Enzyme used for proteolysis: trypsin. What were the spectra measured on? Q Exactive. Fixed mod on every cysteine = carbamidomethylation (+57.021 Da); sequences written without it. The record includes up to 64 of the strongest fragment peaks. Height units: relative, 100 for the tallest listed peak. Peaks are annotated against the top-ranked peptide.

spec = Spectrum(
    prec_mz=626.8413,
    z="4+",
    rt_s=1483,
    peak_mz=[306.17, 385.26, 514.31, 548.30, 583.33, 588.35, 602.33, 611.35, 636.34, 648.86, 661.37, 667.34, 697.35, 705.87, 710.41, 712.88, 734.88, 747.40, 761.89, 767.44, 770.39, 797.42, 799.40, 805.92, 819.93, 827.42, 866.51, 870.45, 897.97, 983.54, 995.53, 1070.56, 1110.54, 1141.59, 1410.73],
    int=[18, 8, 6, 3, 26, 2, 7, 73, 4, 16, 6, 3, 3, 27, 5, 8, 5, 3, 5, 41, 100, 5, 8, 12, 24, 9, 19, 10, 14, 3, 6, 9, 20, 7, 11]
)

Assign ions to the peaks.
y3 +IPR 385.26 | y4 +E 514.31 | y5 +P 611.35 | y6 +V 710.41 | y7 +G 767.44 | y8 +V 866.51 | y13 1410.73 | y13^2+ 705.87 | b11^2+ 583.33 | b12^2+ +M 648.86 | b13^2+ +Q 712.88 | b14^2+ +D 770.39 | b15^2+ +V 819.93 | b17^2+ +VG 897.97 | y13-17^2+ 697.35 | b14-17^2+ 761.89

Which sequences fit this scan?
- GIMKPRPVSQAMQDVVGVPEIPR, 99%

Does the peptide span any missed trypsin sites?
None.

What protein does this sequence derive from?
(thale cress) hypothetical protein (At4g34290, A0A178UX40), residues 67 to 89 (shared; other genes: 2).

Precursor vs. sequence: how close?
m/z (calc) = 626.8424; error = -1.7 ppm.